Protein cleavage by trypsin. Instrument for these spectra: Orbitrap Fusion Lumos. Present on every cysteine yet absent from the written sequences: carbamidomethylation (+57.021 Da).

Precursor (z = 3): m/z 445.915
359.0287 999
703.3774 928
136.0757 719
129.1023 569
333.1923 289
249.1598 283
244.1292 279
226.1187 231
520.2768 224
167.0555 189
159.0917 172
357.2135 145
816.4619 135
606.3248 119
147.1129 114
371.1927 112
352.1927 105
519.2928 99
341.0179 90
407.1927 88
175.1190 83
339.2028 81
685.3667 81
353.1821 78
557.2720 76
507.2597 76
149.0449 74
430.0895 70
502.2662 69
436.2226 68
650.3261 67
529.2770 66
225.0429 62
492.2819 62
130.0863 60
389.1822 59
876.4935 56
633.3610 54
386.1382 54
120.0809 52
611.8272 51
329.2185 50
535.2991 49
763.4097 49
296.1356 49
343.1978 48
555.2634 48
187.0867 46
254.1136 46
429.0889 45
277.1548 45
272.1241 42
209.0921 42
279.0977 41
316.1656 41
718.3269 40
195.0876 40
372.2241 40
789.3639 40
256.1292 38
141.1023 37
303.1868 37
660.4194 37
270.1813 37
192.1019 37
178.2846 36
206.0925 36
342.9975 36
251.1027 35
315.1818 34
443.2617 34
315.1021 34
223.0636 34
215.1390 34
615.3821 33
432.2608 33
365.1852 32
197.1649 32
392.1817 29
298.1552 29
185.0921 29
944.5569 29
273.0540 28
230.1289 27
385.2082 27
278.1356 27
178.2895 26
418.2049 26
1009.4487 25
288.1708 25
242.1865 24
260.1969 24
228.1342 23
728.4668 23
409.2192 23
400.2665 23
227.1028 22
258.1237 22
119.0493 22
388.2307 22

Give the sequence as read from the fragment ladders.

Precursor m/z = 445.915, charge = 3+, neutral mass = 1334.723 Da.

y ions in order from the C-terminus, measured from water plus a proton (19.018):
y1 147.1129: +128.0951 = K
y2 333.1923: +186.0794 = W
y3 432.2608: +99.0685 = V
y4 519.2928: +87.0320 = S
y5 606.3248: +87.0320 = S
y6 703.3774: +97.0526 = P
y7 816.4619: +113.0845 = L/I
y8 944.5569: +128.0950 = K
MH+ exceeds the last y ion by 391.17, corresponding to a stretch of undetermined residues

We read the b series from the N-terminus, starting from a proton (1.007):
b2 277.1548: +276.1475 = a gap that could be L/I + Y
b3 392.1817: +115.0269 = D
b4 520.2768: +128.0951 = K
b5 633.3610: +113.0842 = L/I

These steps get as far as <276.1475>DKLPSSVWK, leaving the gaps open. Read L as L or I.

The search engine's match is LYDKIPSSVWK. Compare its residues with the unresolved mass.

The gap of 276.1475 is LY, calculated 276.147.
The whole peptide comes to 1334.723 Da, against 1334.723 measured.

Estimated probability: 99%
Interpreted peaks:
- 129.1023: y1-H2O
- 130.0863: y1-NH3
- 136.0757: immonium Y
- 147.1129: y1
- 159.0917: immonium W
- 249.1598: a2
- 254.1136: int PSS-H2O
- 272.1241: int PSS
- 277.1548: b2
- 315.1818: y2-H2O
- 316.1656: y2-NH3
- 333.1923: y2
- 352.1927: y6(2+)
- 357.2135: int DKI
- 371.1927: int PSSV
- 385.2082: int IPSS
- 392.1817: b3
- 407.1927: int YDK
- 432.2608: y3
- 492.2819: a4
- 502.2662: b4-H2O
- 519.2928: y4
- 520.2768: b4
- 557.2720: int PSSVW
- 606.3248: y5
- 611.8272: y10(2+)
- 633.3610: b5
- 685.3667: y6-H2O
- 703.3774: y6
- 816.4619: y7
- 944.5569: y8